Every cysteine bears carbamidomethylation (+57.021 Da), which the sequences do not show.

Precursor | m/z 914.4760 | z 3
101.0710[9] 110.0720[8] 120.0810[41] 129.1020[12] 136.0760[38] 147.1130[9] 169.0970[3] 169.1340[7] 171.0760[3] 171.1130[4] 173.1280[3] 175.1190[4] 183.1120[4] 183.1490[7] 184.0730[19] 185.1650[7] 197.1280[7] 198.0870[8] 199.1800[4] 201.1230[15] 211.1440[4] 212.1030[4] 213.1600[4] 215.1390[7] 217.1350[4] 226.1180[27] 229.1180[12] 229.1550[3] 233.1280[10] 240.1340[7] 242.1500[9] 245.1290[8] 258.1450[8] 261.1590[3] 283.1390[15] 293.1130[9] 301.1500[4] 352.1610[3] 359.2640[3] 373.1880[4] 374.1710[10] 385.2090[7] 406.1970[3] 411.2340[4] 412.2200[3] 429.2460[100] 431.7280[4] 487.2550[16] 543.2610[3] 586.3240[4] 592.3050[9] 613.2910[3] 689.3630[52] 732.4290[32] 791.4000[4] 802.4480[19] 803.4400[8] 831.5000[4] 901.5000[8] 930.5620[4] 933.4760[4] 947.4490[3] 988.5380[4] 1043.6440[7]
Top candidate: SSPQFGFTLAAYELLQSVLPYPGQK [very likely]
Molecular formula: C129H193N29O37
Monoisotopic mass: 2740.4112 Da
Cleavages seen: 6 of 24
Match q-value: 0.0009
Marked peaks: 101.0710: imm(Q), 120.0810: imm(F), 129.1020: y(1)-18, 136.0760: imm(Y), 147.1130: y(1), 183.1490: int(LP-28), 185.1650: int(VL-28), 197.1280: int(TL-18), 211.1440: int(LP), 213.1600: int(VL), 215.1390: int(TL), 226.1180: int(PQ), 242.1500: int(LQ), 258.1450: y(2)-17, 283.1390: int(PGQ), 293.1130: int(YE), 373.1880: int(PQF), 406.1970: int(YEL), 411.2340: y(4)-18, 412.2200: y(4)-17, 429.2460: y(4), 592.3050: y(5), 689.3630: y(6), 802.4480: y(7), 988.5380: y(9)

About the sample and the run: Sample species: Neurospora crassa. Sample details: strain: FGSC 2489; genotype: wild type; medium: Vogel's salts, pre-grown on 2% sucrose; treatment: glucomannodextrins; dose: 2 mM; time: 2 minute. The digestion used trypsin. The instrument in this experiment was Q Exactive.